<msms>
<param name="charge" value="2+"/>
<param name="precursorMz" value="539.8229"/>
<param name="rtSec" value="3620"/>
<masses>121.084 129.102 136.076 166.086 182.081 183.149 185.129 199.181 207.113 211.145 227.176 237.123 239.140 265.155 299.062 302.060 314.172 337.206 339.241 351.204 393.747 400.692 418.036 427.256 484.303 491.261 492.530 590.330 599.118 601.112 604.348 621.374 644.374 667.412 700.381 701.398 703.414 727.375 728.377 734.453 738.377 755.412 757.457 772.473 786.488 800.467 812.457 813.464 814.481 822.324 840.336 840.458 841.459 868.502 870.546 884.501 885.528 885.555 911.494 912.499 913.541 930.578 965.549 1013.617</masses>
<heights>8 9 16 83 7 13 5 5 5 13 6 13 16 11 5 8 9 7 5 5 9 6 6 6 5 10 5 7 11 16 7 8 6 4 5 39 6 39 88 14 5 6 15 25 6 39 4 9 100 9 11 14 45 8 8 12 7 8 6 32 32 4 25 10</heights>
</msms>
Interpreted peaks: y1 +F = 166.086, y2 +V = 265.155, y7 = 755.412, y8 +L = 868.502, y9 +P = 965.549, b2 +IP = 211.145, b7 = 667.412, b8 +F = 814.481, b9 +V = 913.541, y7-NH3 = 738.377, a2 = 183.149, a8 = 786.488, a9 = 885.555, internal-PLK = 339.241
Top candidate: IPLKASGFVF 99%
Mods: none
Calculated monoisotopic mass: 1077.6223 Da
Mass error: +8.3 ppm
Matched intensity: 32%
Protein's organism: Homo sapiens

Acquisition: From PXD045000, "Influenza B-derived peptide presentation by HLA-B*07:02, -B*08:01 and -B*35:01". The sample is from Homo sapiens. Conditions of this sample: strain: C1R.B*35:01; material: B-lymphoblastoid cells; genotype: transfected with HLA-B*35:01; treatment: uninfected; extract: HLA class I peptides immunopurified with W6/32 antibody; fraction: pool 3. No protease digestion was performed before the peptides were measured. Acquisition was done on Q Exactive.